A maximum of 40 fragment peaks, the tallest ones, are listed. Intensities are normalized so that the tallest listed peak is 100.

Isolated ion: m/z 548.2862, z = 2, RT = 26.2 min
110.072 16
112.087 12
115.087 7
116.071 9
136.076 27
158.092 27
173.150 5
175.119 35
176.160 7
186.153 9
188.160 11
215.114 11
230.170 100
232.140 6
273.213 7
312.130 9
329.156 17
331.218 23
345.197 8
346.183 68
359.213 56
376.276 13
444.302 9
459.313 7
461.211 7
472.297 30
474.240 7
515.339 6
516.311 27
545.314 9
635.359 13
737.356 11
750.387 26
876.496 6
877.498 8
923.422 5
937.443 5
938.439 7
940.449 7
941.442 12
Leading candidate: [+229.1629]-ELYDNGR, 99%
Backbone bonds with an ion: 6 of 6; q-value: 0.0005; Protein match: Cyclase-like protein 2 (KIW84_065898, A0A9D4WFZ1); Protein positions: 31-37; Protein's organism: Pisum sativum; Neutral mass: 1094.558 Da; Residues the ladder does not order: none
Fragment assignments: 230.17 = cleaved tag; 346.18 = y(3); 359.21 = b(1); 175.12 = y(1); 472.30 = b(2); 158.09 = y(1)-NH3; 136.08 = immonium Y; 750.39 = b(4); 331.22 = a(1); 329.16 = y(3)-NH3; 635.36 = b(3); 112.09 = immonium R-NH3; 215.11 = y(2)-NH3; 737.36 = y(6); 444.30 = a(2); 461.21 = y(4); 232.14 = y(2)

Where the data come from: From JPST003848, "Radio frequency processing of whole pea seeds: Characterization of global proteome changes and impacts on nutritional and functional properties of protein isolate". Material from Lathyrus oleraceus subsp. oleraceus was analysed. Experimental condition: material: seed protein isolate. The digesting enzyme was trypsin. Tandem mass spectra were obtained on Q Exactive by means of HCD fragmentation.